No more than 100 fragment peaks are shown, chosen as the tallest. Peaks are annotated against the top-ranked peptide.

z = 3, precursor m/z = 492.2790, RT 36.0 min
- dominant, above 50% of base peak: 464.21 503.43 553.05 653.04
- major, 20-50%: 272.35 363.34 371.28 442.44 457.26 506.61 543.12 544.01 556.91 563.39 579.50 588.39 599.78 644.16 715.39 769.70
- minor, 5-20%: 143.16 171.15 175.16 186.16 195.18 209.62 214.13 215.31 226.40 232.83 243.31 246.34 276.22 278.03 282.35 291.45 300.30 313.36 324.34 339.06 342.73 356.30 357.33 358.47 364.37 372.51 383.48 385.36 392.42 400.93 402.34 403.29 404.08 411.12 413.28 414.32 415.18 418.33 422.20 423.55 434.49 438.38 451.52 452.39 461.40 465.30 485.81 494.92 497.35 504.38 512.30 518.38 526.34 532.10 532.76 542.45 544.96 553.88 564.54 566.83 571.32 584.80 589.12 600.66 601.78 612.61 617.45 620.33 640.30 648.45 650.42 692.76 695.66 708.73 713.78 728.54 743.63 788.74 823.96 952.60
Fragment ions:
175.16	y1+
276.22	y2+
363.34	y3+
464.21	y4+
563.39	y5+
650.42	y6+
503.43	y10++
553.05	y11++
588.39	y12++
653.04	y13++
171.15	b2+
300.30	b3+
371.28	b4+
413.28	b9++
506.61	b11++
556.91	b12++
644.16	y13-H2O++
143.16	a2+
272.35	a3+
282.35	y5++ or b3-H2O+
364.37	y3+ 13C
465.30	y4+ 13C
564.54	y5+ 13C
Match: GIEAVGGKLSVTSTR, 99%
Modified residues: none; Intensity explained: 44%; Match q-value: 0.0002; Measured neutral mass: 1473.815 Da; Order taken from the database: G1-I2, G6-L9

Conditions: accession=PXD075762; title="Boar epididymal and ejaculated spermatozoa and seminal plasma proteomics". The biological material was derived from Sus scrofa domesticus. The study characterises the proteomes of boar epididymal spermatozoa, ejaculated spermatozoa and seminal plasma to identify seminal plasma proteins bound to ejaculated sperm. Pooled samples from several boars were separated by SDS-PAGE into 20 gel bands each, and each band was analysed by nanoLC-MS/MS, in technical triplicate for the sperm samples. Experimental condition: strain: Pietrain; material: epididymal spermatozoa; health: mature fertile; fraction: gel band 19; extract: SDS extraction, SDS-PAGE in-gel tryptic digest. The protein sample was treated with trypsin for digestion. Peptides were fragmented with CID and the spectra were recorded on LTQ Orbitrap Velos. MS2 resolution: low (0.5 m/z tolerance).